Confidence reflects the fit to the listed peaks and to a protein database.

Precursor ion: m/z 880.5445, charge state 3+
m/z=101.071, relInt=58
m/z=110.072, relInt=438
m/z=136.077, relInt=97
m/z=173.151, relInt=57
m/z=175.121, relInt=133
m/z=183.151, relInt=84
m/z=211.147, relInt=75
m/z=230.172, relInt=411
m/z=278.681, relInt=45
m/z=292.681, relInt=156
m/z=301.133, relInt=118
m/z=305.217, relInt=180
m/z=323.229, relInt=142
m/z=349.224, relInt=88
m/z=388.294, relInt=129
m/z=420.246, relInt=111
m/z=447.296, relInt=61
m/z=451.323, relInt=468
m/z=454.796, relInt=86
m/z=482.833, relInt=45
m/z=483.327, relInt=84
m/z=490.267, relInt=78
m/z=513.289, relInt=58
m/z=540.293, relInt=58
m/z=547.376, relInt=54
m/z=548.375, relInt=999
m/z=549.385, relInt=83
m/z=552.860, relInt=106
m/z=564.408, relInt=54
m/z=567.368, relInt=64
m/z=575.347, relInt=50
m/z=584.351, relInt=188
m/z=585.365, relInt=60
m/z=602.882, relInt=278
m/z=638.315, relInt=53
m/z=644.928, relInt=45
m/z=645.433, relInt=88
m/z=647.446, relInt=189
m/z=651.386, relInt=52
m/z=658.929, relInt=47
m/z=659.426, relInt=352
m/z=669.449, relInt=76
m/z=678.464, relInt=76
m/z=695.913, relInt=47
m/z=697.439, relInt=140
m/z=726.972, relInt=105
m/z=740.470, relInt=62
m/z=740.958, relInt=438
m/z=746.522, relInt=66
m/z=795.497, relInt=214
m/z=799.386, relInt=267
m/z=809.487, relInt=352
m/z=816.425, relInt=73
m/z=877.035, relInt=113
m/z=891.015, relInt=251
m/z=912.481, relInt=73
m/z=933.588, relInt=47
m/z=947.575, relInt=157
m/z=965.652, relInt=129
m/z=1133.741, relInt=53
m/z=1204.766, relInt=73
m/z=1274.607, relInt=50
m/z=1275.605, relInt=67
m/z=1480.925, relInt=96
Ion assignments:
ion	m/z
H immonium	110.072
Y immonium	136.077
internal-YH	301.133
cleaved tag	305.217
b1	420.246
y1	451.323
b3^2+	483.327
internal-HYLV	513.289
y2	548.375
b5^2+	567.368
b6^2+	602.882
y3	647.446
b7^2+	659.426
b8^2+	740.958
y4	746.522
b9^2+	809.487
b10^2+	891.015
b11^2+	947.575
b3	965.652
b5	1133.741
b6	1204.766
b8	1480.925
Candidates: {"(+304.21)-DIK(+304.21)PAALYHYLVVPK(+304.21)": "near certain, 99%"}
Chemical formula: C108[13C]21H206N22[15N]6O29
Theoretical neutral mass: 2638.6032 Da
Precursor mass error: +3.2 ppm
Bond coverage: 12 of 14
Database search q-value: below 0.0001

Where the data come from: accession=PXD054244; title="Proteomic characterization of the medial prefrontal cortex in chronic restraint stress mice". Sample species: Mus musculus. Sample conditions: material: medial prefrontal cortex. Protein cleavage by trypsin. Tandem mass spectra were obtained on Orbitrap Fusion Lumos.